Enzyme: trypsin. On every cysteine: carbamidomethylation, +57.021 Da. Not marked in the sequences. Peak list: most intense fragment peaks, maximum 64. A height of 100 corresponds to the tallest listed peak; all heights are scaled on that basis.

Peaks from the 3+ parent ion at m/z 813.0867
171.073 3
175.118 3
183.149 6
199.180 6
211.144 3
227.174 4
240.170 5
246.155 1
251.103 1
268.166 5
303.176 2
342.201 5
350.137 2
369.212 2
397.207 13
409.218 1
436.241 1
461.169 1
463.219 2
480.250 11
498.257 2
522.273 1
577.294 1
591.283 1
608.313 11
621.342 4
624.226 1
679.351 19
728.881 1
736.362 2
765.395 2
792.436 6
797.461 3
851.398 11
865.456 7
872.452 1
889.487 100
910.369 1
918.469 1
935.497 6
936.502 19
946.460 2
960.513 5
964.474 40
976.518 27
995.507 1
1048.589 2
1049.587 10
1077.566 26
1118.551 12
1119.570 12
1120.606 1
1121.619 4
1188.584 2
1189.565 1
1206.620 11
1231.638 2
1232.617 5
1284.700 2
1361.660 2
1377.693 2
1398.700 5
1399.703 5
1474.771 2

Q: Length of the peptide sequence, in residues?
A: A total of 22 residues.

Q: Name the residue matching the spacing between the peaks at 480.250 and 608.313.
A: The residue matching the gap of 128.063 is glutamine (Q), residue mass 128.059.

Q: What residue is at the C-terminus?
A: It is arginine (R).

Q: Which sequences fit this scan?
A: {"KVYMVDDIPGIETSPLAQAYAR": 0.99}

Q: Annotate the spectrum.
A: y1+ = 175.118, b2-NH3+ = 211.144, y2+ = 246.155, IPG internal = 268.166, SPLA internal = 369.212, PGIE internal = 397.207, y3+ = 409.218, MVDD internal = 461.169, y4+ = 480.250, PGIET internal = 498.257, b4+ = 522.273, y5-NH3+ = 591.283, y5+ = 608.313, b5+ = 621.342, y6+ = 679.351, y14-NH3++ = 728.881, b6+ = 736.362, y7+ = 792.436, b7+ = 851.398, y8-NH3+ = 872.452, y8+ = 889.487, b8-H2O+ = 946.460, b8+ = 964.474, y9+ = 976.518, y10+ = 1077.566, b10+ = 1118.551, y11+ = 1206.620, b11+ = 1231.638
Looks chimeric with: LLDYALAVETVTTSK (2+, m/z 812.44): b2+ = 227.174, b3+ = 342.201, y4+ = 436.241, y7+ = 765.395, y9+ = 935.497, y10+ = 1048.589